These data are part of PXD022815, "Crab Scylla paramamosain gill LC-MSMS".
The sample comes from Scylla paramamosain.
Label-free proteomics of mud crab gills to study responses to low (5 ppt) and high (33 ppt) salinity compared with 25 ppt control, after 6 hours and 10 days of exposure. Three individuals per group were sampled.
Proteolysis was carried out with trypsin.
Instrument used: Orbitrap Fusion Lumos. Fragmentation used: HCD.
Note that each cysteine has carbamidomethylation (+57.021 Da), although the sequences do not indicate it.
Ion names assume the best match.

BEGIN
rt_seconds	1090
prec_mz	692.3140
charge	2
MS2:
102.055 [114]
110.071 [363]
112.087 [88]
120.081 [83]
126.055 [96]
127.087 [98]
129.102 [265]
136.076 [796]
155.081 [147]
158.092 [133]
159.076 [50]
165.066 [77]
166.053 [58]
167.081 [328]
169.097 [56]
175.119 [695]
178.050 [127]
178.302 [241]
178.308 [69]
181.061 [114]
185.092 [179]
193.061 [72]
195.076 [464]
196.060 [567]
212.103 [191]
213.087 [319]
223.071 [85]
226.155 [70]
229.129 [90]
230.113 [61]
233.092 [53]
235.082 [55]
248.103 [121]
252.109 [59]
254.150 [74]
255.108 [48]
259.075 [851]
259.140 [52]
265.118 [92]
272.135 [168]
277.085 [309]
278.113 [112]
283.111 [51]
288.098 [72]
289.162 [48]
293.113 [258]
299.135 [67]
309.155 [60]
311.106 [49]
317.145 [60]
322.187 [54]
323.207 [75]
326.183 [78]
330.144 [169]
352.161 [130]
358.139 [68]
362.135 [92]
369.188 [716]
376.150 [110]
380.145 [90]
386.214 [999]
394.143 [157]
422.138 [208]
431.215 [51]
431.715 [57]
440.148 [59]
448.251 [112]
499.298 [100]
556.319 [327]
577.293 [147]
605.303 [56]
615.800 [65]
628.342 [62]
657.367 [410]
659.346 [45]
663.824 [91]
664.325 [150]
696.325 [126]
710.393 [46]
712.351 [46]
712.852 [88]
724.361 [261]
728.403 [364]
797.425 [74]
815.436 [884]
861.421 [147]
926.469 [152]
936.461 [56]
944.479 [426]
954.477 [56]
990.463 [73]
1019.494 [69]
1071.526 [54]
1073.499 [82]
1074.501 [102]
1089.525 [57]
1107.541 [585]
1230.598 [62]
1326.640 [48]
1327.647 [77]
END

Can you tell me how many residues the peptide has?
The peptide has 12 residues.

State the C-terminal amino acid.
Arginine, R.

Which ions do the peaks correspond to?
175.119 = y1 +R; 289.162 = y2 +N; 386.214 = y3 +P; 499.298 = y4 +I; 556.319 = y5 +G; 657.367 = y6 +T; 728.403 = y7 +A; 815.436 = y8 +S; 944.479 = y9 +E; 1107.541 = y10 +Y; 277.085 = b2 +EM[+15.9949]; 440.148 = b3 +Y; 158.092 = y1-NH3; 272.135 = y2-NH3; 369.188 = y3-NH3; 710.393 = y7-H2O; 797.425 = y8-H2O; 926.469 = y9-H2O; 1089.525 = y10-H2O; 213.087 = b2-CH4SO; 259.075 = b2-H2O; 376.150 = b3-CH4SO; 422.138 = b3-H2O; 102.055 = a1; 159.076 = int. SA; 212.103 = int. PN; 230.113 = int. ATG; 265.118 = int. YE-CO; 283.111 = int. M[+15.9949]Y-CO; 293.113 = int. YE; 311.106 = int. M[+15.9949]Y; 317.145 = int. SATG; 362.135 = int. YES-H2O; 380.145 = int. YES; 112.087 = imm. R-NH3; 136.076 = imm. Y

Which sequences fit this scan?
EM[+15.9949]YESATGIPNR (prob. 0.99)

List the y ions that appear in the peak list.
y1, y2, y3, y4, y5, y6, y7, y8, y9 and y10.